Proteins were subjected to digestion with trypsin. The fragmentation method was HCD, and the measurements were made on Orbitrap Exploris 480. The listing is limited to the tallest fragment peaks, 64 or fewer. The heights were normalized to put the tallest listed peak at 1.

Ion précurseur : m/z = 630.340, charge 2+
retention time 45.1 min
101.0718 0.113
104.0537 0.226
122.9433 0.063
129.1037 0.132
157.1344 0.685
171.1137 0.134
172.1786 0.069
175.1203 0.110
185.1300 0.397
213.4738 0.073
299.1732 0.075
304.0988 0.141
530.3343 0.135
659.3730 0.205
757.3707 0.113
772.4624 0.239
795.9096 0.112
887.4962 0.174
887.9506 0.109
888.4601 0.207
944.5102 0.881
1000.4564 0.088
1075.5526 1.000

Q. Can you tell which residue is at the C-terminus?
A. R, arginine.

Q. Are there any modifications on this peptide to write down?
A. No modification to report.

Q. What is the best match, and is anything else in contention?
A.
#1 AIMGDLEELLR	secure, 99%

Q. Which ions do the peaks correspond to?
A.
175.1203 y1
530.3343 y4
659.3730 y5
772.4624 y6
887.4962 y7
944.5102 y8
1075.5526 y9
185.1300 b2
157.1344 a2
304.0988 int. MGD
104.0537 immonium M

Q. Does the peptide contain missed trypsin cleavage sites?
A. No missed cleavages.

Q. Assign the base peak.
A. At m/z 1075.5526: y9, corresponding to the last 9 residues (MGDLEELLR), charge 1+.